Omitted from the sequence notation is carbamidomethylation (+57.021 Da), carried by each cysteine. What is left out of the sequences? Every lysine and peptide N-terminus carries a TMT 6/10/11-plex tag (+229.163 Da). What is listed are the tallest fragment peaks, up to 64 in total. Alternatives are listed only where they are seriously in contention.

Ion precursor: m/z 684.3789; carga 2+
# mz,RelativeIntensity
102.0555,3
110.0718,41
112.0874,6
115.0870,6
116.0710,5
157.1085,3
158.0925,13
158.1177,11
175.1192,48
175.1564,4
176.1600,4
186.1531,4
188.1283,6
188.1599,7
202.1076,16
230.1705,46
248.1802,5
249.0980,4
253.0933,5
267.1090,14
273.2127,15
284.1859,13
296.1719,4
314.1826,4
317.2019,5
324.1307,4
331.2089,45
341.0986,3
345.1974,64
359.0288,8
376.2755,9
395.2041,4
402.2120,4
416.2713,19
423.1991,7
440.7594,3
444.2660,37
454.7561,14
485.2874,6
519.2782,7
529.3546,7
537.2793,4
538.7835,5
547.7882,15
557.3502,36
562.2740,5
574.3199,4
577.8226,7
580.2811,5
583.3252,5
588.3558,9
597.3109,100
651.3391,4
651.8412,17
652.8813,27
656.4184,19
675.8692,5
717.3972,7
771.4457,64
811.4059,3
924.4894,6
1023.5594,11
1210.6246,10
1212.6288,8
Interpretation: DVLVDHEGVR, 99%
Modifications: only the fixed ones
Calculated mass: 1366.7408 Da
Explained intensity: 73%
Bond coverage: 9 of 9
From protein: Queuosine 5'-phosphate N-glycosylase/hydrolase (QNG1, G3X8U3)
Protein positions: 20-29
Protein's organism: Mus musculus
Measured neutral mass: 1366.743 Da
Residues whose order the peaks leave open: none
Interpreted peaks: 597.3109 -> y_5 | 345.1974 -> b_1 | 771.4457 -> b_5 | 175.1192 -> y_1 | 230.1705 -> cleaved tag | 331.2089 -> y_3 | 110.0718 -> imm. H | 444.2660 -> b_2 | 557.3502 -> b_3 | 416.2713 -> a_2 | 656.4184 -> b_4 | 547.7882 -> b_8²⁺ | 454.7561 -> b_6²⁺ | 267.1090 -> HE internal | 158.0925 -> y_1-NH3 | 1023.5594 -> y_9 | 529.3546 -> a_3 | 519.2782 -> b_7²⁺ | 423.1991 -> HEGV internal | 924.4894 -> y_8 | 112.0874 -> imm. R-NH3 | 253.0933 -> DH internal | 538.7835 -> b_8-H2O²⁺ | 580.2811 -> y_5-NH3 | 675.8692 -> p-NH3²⁺ | 317.2019 -> a_1 | 249.0980 -> HE-H2O internal | 324.1307 -> HEG internal | 314.1826 -> y_3-NH3 | 811.4059 -> y_7 | 102.0555 -> imm. E | 157.1085 -> y_1-H2O

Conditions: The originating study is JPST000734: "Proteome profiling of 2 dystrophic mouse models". Sample: Mus musculus. The proteins were cleaved with trypsin. The mass spectrometer used was Q Exactive, with HCD as the fragmentation method.